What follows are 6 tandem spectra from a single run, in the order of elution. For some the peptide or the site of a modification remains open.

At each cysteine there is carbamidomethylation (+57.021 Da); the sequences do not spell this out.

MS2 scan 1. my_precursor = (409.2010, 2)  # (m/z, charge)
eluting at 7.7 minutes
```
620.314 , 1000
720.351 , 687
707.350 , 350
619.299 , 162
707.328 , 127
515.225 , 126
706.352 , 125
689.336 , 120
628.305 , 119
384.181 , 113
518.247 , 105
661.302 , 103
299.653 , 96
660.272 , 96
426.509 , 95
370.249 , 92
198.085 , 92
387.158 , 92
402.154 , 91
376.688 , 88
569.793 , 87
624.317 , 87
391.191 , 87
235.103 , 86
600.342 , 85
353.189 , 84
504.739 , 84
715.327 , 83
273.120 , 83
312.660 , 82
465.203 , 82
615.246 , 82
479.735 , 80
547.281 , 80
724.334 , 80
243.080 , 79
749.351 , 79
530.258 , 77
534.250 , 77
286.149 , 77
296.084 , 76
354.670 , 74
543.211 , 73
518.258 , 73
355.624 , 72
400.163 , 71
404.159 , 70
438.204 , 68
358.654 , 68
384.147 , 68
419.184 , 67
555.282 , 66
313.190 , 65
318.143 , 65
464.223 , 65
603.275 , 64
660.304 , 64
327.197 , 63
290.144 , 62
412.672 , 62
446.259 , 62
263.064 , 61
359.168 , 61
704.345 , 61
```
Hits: {"QS[Dehydrated]SVMQR": "70%", "other": "30%"}
Precursor neutral mass: 816.387 Da
What each peak is:
| m/z | ion |
|---|---|
| 198.085 | b2 |
| 286.149 | y2-17 |
| 318.143 | internal SVM |
| 384.181 | b4 |
| 515.225 | b5 |
| 620.314 | y5 |
| 689.336 | y6 |

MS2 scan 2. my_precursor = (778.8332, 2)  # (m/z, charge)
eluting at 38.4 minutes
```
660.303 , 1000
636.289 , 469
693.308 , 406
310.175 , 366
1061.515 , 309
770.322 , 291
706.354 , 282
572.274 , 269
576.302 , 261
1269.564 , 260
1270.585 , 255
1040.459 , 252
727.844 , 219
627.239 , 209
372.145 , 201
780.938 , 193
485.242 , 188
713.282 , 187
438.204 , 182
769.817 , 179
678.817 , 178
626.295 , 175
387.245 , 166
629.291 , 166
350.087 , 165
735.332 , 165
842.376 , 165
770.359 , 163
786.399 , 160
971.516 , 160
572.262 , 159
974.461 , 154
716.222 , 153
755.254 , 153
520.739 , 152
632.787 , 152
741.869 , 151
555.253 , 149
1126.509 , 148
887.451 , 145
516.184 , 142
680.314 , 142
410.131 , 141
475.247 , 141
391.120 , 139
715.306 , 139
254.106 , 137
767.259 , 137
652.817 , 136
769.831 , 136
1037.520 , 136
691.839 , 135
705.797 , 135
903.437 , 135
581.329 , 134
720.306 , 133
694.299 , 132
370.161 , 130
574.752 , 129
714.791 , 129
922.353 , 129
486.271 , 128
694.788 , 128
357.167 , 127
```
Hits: {"LDDDGPYSGPFCGR at M+1": "55%", "other": "45%"}
Precursor neutral mass: 1555.652 Da (M+1 peak)
What each peak is:
| m/z | ion |
|---|---|
| 516.184 | b5 |
| 520.739 | y9^2+ |
| 636.289 | y5 |
| 693.308 | y6 |
| 713.282 | y13-17^2+ |
| 769.817 | p-17^2+ |
| 770.322 | p-17^2+ M+1 |
| 1040.459 | y9 |

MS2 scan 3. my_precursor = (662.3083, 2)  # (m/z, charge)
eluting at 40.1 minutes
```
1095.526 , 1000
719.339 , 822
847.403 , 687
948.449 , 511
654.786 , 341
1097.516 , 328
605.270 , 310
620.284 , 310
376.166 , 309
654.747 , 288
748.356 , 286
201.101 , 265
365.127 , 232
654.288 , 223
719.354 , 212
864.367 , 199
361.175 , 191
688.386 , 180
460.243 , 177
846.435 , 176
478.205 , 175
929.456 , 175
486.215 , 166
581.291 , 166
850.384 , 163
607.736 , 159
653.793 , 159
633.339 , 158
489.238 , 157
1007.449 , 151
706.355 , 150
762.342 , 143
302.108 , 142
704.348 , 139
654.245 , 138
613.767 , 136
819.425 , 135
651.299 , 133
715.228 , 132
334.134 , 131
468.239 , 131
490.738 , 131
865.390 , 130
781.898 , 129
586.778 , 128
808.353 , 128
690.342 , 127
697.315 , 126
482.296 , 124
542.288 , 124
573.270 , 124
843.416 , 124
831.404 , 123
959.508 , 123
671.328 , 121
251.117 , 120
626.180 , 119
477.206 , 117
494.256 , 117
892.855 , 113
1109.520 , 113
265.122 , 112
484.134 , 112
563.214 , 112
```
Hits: {"PMFTQVCVEGR": "99%"}
Bond coverage: 7 of 10; Protein's organism: Homo sapiens; Precursor neutral mass: 1322.602 Da
What each peak is:
| m/z | ion |
|---|---|
| 201.101 | a2 |
| 361.175 | y3 |
| 376.166 | b3 |
| 460.243 | y4 |
| 477.206 | b4 |
| 605.270 | b5 |
| 620.284 | y5 |
| 653.793 | p-17^2+ |
| 704.348 | b6 |
| 719.354 | y6 |
| 847.403 | y7 |
| 864.367 | b7 |
| 948.449 | y8 |
| 1095.526 | y9 |

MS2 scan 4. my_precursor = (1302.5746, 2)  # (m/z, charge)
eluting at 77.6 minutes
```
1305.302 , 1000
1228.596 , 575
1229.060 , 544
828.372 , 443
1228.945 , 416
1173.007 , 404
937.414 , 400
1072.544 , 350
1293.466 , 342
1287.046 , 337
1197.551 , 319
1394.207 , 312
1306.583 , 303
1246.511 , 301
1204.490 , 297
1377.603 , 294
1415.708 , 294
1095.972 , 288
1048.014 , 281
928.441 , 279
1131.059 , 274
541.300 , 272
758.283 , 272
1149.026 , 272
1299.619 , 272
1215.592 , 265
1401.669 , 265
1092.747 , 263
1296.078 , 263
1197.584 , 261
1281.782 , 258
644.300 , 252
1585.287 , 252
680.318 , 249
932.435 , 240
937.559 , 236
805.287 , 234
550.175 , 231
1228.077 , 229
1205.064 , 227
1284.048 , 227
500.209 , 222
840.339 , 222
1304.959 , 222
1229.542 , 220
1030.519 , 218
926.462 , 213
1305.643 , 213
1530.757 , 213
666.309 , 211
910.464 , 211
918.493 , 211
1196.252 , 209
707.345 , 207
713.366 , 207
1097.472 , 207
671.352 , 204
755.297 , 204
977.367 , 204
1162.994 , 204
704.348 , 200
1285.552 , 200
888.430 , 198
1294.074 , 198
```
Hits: {"TNISDEESEQATEMLVHNAQNLM": "50%", "LHYYCEDDGKLLCVMCRESR": "15%", "other": "35%"}
Different peptides fit this precursor.
Precursor neutral mass: 2603.135 Da
What each peak is, assuming the first:
| m/z | ion |
|---|---|
| 926.462 | y8 |
| 1162.994 | b21-17^2+ |
| 1204.490 | b11 |
| 1228.077 | b22^2+ |
| 1294.074 | p-17^2+ |
| 1299.619 | y11 |

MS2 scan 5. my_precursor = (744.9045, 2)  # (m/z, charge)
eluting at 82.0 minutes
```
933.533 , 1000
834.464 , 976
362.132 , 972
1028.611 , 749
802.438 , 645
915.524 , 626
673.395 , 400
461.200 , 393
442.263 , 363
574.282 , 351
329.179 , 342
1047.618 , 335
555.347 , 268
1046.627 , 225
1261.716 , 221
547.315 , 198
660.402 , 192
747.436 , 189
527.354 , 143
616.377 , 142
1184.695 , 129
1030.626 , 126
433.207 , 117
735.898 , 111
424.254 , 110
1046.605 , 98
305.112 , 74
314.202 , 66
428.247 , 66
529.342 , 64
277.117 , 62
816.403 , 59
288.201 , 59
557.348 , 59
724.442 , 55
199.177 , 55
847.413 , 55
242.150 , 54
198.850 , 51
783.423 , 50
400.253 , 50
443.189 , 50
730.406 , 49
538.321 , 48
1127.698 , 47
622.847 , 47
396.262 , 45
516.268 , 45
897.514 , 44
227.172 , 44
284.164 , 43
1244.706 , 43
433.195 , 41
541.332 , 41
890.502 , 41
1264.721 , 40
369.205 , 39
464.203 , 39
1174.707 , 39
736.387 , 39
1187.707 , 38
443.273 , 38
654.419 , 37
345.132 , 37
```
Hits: {"[Delta:H(2)C(2)]-DYGVLLEGSGLALR": "85%", "other": "15%"}
Bond coverage: 9 of 13; Protein's organism: Homo sapiens; Precursor neutral mass: 1487.794 Da
What each peak is:
| m/z | ion |
|---|---|
| 242.150 | internal GLA |
| 277.117 | a2 |
| 288.201 | y2 |
| 305.112 | b2 |
| 329.179 | internal SGLA |
| 362.132 | b3 |
| 433.207 | a4 |
| 443.189 | b4-18 |
| 461.200 | b4 |
| 529.342 | y5 |
| 574.282 | b5 |
| 616.377 | y6 |
| 673.395 | y7 |
| 735.898 | p-18^2+ |
| 736.387 | p-17^2+ |
| 802.438 | y8 |
| 816.403 | b7 |
| 897.514 | y9-18 |
| 915.524 | y9 |
| 1028.611 | y10 |
| 1184.695 | y12 |

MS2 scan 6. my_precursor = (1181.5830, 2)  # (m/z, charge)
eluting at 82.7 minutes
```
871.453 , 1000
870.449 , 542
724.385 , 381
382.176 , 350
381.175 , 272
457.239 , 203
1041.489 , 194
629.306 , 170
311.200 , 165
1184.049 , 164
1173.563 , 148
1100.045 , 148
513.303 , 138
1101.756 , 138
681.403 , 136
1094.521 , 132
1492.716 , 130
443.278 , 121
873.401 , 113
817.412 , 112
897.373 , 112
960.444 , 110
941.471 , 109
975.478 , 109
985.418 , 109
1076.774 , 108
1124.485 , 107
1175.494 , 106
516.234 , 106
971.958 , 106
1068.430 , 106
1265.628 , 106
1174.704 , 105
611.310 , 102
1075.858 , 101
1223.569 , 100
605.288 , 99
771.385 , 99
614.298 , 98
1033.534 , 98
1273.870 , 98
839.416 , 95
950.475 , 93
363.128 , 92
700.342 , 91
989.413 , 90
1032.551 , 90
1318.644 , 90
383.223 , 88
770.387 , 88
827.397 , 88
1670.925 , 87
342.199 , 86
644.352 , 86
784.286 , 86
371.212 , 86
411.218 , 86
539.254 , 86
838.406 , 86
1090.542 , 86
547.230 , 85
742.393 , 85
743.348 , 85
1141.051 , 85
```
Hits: {"EVEGTLLQPATVDNWSQIQSF": "90%"}
Bond coverage: 7 of 20; Protein's organism: Homo sapiens; Precursor neutral mass: 2361.151 Da; Peptide ends: one end was not made by the enzyme
What each peak is:
| m/z | ion |
|---|---|
| 381.175 | y3 |
| 457.239 | internal SQIQ |
| 516.234 | b5 |
| 605.288 | y5-17 |
| 611.310 | b6-18 |
| 629.306 | b6 |
| 724.385 | b7-18 |
| 742.393 | b7 |
| 870.449 | b8 |
| 950.475 | b9-17 |
| 1124.485 | y9 |
| 1223.569 | y10 |
| 1492.716 | y13 |

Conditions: In terms of species, the sample is from Homo sapiens. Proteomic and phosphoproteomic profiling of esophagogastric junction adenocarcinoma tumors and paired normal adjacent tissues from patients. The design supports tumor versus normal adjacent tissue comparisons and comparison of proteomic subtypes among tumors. The sample: material: esophagogastric junction tissue. Protein cleavage by trypsin. Mass spectrometer used: autoflex.